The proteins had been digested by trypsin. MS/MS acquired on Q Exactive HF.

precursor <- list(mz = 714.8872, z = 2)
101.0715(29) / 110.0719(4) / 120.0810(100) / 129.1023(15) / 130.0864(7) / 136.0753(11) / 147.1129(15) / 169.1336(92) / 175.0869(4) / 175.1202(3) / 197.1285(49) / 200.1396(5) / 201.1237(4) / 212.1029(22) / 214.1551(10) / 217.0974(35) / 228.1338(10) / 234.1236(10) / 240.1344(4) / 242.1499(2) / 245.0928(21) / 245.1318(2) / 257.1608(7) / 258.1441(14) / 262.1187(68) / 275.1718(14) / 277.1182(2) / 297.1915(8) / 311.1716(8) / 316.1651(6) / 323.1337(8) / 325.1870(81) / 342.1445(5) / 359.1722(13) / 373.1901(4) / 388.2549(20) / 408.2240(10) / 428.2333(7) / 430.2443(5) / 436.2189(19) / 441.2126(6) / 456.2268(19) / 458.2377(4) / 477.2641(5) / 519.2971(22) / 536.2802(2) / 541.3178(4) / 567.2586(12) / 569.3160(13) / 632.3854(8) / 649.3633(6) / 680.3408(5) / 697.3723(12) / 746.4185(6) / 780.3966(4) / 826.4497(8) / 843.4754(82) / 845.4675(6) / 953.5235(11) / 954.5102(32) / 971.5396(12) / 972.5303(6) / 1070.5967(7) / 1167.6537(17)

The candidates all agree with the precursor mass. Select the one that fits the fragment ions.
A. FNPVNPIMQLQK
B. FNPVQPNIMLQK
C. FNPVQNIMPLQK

Best fit: B
Series b and y, matched ions: 9 for A, 13 for B and 10 for C.

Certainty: 0.99
Labelled peaks: 101.07 imm. Q; 120.08 imm. F; 129.10 y1-H2O; 130.09 y1-NH3; 147.11 y1; 169.13 internal PV-CO; 197.13 internal PV; 200.14 internal VQ-CO; 212.10 internal NP; 214.16 internal LQ-CO; 228.13 internal VQ; 234.12 a2; 242.15 internal LQ; 245.09 b2-NH3; 245.13 internal IM; 257.16 y2-H2O; 258.14 y2-NH3; 262.12 b2; 275.17 y2; 311.17 internal NPV; 325.19 internal PVQ; 342.14 b3-NH3; 359.17 b3; 373.19 internal MLQ; 388.25 y3; 430.24 a4; 441.21 b4-NH3; 456.23 internal PNIM; 458.24 b4; 519.30 y4; 536.28 internal PVQPN; 569.32 internal PNIML; 632.39 y5; 649.36 internal PVQPNI; 697.37 internal PNIMLQ; 746.42 y6; 826.45 y7-NH3; 843.48 y7; 954.51 y8-NH3; 971.54 y8; 1070.60 y9; 1167.65 y10